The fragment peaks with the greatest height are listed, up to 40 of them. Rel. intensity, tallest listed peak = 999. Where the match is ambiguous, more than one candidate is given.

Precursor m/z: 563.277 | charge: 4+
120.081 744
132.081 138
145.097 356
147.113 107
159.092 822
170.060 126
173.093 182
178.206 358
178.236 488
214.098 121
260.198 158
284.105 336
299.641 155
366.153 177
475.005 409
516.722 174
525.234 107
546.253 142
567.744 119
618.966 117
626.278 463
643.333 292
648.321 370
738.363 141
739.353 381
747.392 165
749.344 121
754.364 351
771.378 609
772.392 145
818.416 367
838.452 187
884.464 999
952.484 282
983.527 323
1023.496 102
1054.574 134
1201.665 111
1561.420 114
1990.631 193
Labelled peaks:
mz,ion
147.113,y(1)+ +K
260.198,y(2)+ +I
643.333,y(5)+ +DMH
771.378,y(6)+ +Q
884.464,y(7)+ +L
983.527,y(8)+ +V
1054.574,y(9)+ +A
525.234,b(9)++
754.364,y(6)-NH3+
1023.496,y(18)-H2O++
284.105,b(2)-NH3+
516.722,b(9)-NH3++
120.081,Imm-F
159.092,Imm-W
Best match: WNPHQGNSQFAVLQDMHIK
Assignment confidence: 0.90
Monoisotopic mass: 2249.0800 Da; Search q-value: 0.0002; Neutral mass: 2249.079 Da; Order taken from the database: W1-Q9, D15-H17

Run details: Species listed for the study: Spodoptera frugiperda and Trichoplusia ni. Conditions of this sample: strain: High Five; material: cells; extract: tryptic peptides, high pH reversed-phase prefractionated; method: MaxQuant Andromeda peak list, HCD FTMS. The protease here was trypsin. Fragment peaks have been charge-reduced to 1+ wherever their charge could be determined.